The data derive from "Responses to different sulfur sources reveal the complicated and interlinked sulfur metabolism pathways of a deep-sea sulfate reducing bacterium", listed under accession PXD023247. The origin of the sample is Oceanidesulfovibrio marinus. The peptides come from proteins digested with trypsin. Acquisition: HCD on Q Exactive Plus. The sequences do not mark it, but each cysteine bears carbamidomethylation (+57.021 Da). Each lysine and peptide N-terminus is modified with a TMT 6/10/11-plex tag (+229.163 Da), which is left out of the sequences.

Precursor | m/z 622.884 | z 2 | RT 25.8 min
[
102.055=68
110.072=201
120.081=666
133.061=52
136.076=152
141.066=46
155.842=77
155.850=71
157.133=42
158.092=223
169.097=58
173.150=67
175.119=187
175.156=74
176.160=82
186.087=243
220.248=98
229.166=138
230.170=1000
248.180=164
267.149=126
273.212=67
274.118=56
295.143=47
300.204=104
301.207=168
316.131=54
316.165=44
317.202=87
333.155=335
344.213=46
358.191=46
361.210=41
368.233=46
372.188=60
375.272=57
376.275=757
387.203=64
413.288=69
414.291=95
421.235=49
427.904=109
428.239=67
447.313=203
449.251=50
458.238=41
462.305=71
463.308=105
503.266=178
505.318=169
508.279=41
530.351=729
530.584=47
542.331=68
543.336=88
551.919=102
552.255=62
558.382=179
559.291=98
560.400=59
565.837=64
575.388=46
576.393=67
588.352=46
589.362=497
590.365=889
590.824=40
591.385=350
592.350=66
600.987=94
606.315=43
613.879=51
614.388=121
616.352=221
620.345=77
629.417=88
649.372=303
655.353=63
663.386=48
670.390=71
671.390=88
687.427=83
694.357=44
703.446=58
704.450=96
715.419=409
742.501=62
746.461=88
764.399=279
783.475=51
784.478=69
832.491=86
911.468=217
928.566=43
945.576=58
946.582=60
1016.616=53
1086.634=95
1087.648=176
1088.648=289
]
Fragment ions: 376.28 [y1] | 530.35 [y3] | 629.42 [y4] | 742.50 [y5] | 928.57 [y7] | 317.20 [b1] | 503.27 [b3] | 616.35 [b4] | 715.42 [b5] | 588.35 [a4] | 687.43 [a5] | 613.88 [p-H2O²⁺] | 102.06 [imm E] | 230.17 [whole tag]
Best match: SGELVPGK (prob. 0.99)
Theoretical neutral mass: 1243.7542 Da; Matched intensity: 27%; Cleavages seen: 5 of 7; Neutral mass: 1243.753 Da; Stretches of unproven order: G2-E3, P6-G7